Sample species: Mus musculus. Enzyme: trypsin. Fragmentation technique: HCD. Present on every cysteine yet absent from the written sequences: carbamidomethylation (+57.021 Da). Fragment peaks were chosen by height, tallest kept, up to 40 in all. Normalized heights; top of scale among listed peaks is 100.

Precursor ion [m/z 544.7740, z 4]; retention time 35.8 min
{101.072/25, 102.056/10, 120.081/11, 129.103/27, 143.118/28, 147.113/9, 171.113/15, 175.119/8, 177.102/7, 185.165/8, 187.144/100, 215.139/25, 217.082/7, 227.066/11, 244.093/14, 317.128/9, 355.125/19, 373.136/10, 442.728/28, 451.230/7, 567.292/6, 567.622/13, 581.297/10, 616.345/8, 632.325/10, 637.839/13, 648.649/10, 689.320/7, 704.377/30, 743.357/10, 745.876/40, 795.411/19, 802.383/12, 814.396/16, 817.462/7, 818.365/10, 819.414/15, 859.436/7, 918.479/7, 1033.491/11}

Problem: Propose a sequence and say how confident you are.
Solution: {"TLEDQVSELKSKEEEQQR": "99%"}

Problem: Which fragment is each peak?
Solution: {"y1 +R": 175.12, "y5": 689.32, "y6 +E": 818.37, "y8 +SK": 1033.49, "y9(2+) +K": 581.30, "y10(2+) +L": 637.84, "y12(2+) +SE": 745.88, "y13(2+) +V": 795.41, "y14(2+) +Q": 859.44, "b2 +TL": 215.14, "a2": 187.14, "int(EDQ-H2O)": 355.13, "int(EDQ)": 373.14, "Q immonium": 101.07, "E immonium": 102.06}

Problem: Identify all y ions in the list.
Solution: y1, y5, y6, y8, y9, y10, y12, y13 and y14.

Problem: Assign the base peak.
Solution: m/z 187.144 is due to a2, that is, the first 2 residues (TL), charge 1+, minus CO.

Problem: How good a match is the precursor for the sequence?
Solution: Against the calculated m/z of 544.7737, the error is +0.6 ppm.

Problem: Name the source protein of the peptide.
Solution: Myosin-2 (Myh2, G3UW82), residues 1258 to 1275 (other genes whose proteins hold it: 1).